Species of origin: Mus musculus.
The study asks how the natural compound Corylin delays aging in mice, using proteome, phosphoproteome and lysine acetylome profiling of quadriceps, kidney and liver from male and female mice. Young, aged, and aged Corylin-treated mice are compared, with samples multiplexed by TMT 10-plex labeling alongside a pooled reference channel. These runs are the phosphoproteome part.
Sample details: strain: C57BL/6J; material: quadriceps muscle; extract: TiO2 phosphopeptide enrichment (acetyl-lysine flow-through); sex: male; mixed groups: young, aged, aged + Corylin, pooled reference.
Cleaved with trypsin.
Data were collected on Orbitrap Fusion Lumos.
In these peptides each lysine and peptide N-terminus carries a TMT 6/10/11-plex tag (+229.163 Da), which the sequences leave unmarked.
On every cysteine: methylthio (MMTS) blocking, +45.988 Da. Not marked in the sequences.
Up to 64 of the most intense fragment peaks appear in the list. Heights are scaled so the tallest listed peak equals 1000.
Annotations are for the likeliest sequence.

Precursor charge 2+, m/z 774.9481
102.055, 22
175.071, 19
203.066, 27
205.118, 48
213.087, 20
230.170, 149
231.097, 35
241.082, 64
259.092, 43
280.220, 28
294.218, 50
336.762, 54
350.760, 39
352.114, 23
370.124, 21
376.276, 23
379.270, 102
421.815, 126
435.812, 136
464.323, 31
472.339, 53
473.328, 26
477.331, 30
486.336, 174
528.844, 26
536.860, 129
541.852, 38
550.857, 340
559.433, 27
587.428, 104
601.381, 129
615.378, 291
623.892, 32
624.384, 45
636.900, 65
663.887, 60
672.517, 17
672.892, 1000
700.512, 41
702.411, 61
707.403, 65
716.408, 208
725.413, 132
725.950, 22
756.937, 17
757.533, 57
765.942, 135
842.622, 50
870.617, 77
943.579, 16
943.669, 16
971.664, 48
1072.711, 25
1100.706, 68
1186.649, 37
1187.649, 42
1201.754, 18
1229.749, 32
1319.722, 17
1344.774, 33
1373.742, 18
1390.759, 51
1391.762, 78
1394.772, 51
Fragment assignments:
ion	m/z
y2 +SV	205.118
b1 +K	587.428
b2 +L	700.512
b3 +G	757.533
b4 +L	870.617
b5 +T	971.664
b5^2	486.336
b6 +E	1100.706
b6^2	550.857
b7 +E	1229.749
b7^2	615.378
b8 +D	1344.774
b8^2	672.892
b9^2 +S	716.408
b5-H2O^2	477.331
b6-H2O^2	541.852
b8-H2O^2	663.887
b9-H2O^2	707.403
a1	559.433
a2	672.517
a4	842.622
a5	943.669
a6	1072.711
a7	1201.754
prec-H2O^2	765.942
internal-DS-CO	175.071
internal-DS	203.066
internal-TE-H2O	213.087
internal-TE	231.097
internal-EE-H2O	241.082
internal-EE	259.092
Imm-E	102.055
cleaved tag	230.170
Top hit: KLGLTEEDSV
Posterior probability: 0.99
Lower-ranked matches: -
Molecular formula: C62[13C]8H119N13[15N]2O23
Monoisotopic mass: 1547.8812 Da
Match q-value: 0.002
Protein: Calsequestrin-1 (Casq1, O09165)
Location: 120-129
Protein's organism: Mus musculus
Observed mass: 1547.882 Da
Specificity: one end was not made by the enzyme